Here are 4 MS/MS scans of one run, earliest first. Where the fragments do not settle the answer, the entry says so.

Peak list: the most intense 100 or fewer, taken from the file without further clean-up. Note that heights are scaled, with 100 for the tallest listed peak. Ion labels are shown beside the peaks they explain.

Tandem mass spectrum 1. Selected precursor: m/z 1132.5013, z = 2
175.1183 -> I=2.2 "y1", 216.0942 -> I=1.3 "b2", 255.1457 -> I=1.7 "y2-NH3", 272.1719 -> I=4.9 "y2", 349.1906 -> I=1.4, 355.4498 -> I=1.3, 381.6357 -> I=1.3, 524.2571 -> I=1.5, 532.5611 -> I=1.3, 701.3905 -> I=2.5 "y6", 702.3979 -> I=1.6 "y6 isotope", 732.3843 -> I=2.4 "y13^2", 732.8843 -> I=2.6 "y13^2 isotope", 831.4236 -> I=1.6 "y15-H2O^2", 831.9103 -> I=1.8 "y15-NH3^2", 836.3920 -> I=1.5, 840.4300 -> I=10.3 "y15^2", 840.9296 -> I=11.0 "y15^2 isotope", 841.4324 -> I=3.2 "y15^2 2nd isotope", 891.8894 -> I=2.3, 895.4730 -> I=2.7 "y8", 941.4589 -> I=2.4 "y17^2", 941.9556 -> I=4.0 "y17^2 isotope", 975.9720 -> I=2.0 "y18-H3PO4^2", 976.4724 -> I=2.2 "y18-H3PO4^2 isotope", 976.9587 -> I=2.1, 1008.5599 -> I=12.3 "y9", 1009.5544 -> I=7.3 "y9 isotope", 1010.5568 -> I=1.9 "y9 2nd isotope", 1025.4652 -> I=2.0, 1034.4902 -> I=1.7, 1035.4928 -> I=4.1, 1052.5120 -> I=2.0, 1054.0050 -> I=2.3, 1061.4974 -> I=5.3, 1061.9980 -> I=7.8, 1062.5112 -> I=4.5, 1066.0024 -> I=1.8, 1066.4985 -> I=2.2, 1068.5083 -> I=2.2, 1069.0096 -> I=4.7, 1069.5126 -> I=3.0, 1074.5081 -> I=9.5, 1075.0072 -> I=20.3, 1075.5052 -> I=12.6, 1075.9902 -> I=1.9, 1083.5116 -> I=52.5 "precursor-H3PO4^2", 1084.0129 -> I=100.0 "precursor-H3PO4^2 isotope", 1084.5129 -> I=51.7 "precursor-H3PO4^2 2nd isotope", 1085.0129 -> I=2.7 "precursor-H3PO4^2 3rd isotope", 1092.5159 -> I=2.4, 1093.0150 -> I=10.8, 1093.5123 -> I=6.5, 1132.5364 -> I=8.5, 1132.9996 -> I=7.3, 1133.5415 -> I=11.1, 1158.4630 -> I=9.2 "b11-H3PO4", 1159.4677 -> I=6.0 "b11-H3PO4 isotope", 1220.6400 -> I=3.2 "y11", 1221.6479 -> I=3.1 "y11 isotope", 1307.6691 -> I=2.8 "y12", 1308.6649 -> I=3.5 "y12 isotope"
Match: TNS[Phospho]SDSERSPDLGHSTQIPR
Probability: 80%
Lower-ranked matches: TNSS[Phospho]DSERSPDLGHSTQIPR (10%); T[Phospho]NSSDSERSPDLGHSTQIPR (5%)

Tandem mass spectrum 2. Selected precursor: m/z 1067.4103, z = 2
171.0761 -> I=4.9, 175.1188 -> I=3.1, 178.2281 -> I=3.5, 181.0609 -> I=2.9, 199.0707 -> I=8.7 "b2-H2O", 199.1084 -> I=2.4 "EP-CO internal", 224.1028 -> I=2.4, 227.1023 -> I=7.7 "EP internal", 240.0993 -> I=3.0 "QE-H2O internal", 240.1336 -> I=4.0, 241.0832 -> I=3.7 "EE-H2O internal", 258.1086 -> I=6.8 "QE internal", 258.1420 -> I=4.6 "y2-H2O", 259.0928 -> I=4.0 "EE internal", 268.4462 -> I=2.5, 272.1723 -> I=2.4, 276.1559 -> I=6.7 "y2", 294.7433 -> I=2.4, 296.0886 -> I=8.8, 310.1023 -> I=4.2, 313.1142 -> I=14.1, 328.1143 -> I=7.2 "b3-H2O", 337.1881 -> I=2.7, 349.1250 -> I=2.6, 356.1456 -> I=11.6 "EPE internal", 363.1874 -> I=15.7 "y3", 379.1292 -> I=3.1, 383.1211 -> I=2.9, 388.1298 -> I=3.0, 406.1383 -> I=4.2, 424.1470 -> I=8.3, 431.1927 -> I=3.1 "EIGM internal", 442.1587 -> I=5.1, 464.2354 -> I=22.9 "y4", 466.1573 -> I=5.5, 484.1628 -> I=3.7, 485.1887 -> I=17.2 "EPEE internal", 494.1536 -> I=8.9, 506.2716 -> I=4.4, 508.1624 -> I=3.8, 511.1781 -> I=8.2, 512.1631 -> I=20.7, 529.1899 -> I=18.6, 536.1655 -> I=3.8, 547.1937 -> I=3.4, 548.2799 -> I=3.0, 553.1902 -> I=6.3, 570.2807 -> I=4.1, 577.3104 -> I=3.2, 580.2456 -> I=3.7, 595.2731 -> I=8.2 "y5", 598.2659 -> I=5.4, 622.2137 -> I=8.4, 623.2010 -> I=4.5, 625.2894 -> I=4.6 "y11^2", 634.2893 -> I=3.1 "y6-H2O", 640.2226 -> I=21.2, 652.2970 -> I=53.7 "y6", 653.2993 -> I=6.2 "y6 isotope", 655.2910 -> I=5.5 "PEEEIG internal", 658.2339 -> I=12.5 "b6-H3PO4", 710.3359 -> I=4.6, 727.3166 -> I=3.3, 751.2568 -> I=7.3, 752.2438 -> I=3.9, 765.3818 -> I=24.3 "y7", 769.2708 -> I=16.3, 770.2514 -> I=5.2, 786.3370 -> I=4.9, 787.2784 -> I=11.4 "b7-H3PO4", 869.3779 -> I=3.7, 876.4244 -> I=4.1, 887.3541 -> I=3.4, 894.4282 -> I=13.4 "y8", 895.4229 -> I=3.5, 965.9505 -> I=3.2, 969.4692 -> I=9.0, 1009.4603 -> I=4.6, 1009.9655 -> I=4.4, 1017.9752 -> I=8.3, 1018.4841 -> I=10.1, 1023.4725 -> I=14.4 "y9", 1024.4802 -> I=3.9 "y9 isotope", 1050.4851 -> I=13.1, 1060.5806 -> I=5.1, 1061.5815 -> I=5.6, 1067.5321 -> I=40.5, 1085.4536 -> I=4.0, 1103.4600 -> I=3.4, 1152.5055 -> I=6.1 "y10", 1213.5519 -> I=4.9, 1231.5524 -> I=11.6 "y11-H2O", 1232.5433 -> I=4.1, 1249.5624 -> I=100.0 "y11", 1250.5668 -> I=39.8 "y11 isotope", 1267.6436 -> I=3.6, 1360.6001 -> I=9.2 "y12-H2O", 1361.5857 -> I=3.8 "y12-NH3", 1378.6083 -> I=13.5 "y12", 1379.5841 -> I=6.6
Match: ESES[Phospho]DQEPEEEIGMTSEK
Probability: 85%
Lower-ranked matches: ES[Phospho]ESDQEPEEEIGMTSEK (10%)
Precursor mass error: +3.7 ppm
Matched intensity: 53%
Bond coverage: 11 of 17
Order taken from the database: E1-Q6, E17-K18

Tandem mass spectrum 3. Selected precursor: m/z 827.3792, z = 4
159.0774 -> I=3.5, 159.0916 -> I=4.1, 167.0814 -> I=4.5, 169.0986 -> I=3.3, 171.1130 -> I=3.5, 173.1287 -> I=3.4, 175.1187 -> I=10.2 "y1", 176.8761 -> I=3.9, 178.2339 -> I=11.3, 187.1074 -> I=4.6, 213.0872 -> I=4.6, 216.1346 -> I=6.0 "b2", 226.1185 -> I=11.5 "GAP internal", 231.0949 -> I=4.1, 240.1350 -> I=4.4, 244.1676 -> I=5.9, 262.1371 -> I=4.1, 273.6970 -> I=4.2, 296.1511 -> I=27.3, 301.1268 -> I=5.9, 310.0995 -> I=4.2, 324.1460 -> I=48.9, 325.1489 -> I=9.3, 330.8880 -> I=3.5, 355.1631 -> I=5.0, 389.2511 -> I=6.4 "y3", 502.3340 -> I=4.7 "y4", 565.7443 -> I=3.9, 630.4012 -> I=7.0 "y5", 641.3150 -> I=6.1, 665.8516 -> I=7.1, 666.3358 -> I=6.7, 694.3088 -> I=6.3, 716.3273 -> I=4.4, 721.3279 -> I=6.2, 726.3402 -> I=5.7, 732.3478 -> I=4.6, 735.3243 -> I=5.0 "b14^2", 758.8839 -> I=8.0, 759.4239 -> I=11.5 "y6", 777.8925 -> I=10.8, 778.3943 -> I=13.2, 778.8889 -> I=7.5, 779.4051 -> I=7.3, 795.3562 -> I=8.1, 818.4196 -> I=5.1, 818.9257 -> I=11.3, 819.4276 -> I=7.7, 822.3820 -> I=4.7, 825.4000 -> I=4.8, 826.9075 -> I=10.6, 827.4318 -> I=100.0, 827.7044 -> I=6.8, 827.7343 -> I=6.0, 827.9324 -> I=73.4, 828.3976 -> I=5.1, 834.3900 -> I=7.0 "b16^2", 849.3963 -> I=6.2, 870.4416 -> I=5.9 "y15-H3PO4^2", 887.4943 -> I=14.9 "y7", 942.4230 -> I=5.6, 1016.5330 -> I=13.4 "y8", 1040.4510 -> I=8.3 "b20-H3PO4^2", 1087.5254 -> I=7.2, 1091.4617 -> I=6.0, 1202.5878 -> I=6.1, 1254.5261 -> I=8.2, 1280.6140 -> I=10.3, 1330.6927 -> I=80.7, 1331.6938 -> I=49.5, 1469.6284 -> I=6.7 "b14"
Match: SKYSEDSRETTGGAPTMS[Phospho]PDLEQEQLTIR
Probability: 85%
Lower-ranked matches: none close
Precursor mass error: +3.6 ppm
Matched intensity: 15%
Bond coverage: 10 of 28
Order taken from the database: S1-K2, Y3-A14, P15-T16, M17-L21, T27-I28

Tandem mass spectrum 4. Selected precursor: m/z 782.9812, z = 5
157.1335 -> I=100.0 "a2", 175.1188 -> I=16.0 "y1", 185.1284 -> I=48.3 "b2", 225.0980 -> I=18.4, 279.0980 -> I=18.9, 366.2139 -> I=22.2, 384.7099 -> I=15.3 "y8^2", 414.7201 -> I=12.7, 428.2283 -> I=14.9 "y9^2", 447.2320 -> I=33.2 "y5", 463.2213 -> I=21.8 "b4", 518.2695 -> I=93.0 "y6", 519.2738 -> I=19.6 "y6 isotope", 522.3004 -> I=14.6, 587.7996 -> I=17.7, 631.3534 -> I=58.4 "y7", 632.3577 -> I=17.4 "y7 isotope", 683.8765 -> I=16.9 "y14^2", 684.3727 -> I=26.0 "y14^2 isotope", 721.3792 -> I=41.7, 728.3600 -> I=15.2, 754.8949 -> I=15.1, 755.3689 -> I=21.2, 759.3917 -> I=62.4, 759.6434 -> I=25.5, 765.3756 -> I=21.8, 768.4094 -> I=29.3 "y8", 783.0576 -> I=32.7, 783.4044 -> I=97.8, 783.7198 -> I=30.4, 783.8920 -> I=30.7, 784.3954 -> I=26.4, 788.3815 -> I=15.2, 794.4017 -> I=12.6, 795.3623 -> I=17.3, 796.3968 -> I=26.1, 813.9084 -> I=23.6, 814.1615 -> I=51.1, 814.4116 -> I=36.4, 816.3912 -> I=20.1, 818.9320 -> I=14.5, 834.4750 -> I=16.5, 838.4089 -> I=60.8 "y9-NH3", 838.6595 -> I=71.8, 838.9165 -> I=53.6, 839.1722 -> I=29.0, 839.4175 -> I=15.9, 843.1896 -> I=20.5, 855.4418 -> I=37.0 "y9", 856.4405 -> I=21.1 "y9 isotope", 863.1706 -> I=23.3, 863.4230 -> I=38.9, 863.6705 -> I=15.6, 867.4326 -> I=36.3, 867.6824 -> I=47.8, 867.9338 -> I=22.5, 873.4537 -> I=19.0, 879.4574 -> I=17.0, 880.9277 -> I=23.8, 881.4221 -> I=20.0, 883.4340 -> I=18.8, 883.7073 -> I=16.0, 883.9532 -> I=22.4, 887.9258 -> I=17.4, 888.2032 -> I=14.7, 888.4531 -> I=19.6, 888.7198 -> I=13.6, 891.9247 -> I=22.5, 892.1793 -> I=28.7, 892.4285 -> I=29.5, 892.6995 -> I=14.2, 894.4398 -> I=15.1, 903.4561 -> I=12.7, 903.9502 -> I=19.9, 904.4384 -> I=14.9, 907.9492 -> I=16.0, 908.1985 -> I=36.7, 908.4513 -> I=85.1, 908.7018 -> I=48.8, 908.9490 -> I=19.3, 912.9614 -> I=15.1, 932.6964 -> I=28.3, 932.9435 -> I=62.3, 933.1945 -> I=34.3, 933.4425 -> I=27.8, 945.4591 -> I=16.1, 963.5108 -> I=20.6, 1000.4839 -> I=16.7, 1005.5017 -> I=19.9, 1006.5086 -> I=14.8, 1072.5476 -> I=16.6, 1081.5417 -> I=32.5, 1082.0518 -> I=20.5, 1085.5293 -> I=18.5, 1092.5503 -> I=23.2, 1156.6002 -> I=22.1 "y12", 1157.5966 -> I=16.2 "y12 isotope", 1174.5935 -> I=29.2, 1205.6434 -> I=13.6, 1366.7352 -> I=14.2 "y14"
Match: ALYDVAEAEERFPAAARPRS[Phospho]PS[Phospho]PISTLSHLAGSAGR
Probability: 90%
Lower-ranked matches: none close
Precursor mass error: +3.4 ppm
Matched intensity: 24%
Bond coverage: 10 of 35
Order taken from the database: A1-L2, Y3-D4, V5-S22, P23-I24, S25-L27, G32-G35

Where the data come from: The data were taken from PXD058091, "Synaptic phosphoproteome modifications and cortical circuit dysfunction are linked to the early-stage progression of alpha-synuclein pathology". The material is from Mus musculus. Experimental condition: strain: C57; material: sensorimotor cortex homogenate; treatment: monomeric alpha-synuclein (control); time: 3 months post-injection; extract: phosphopeptide enrichment (PolyMAC). Protease for the digest: trypsin. Acquisition: HCD on Orbitrap Fusion Lumos.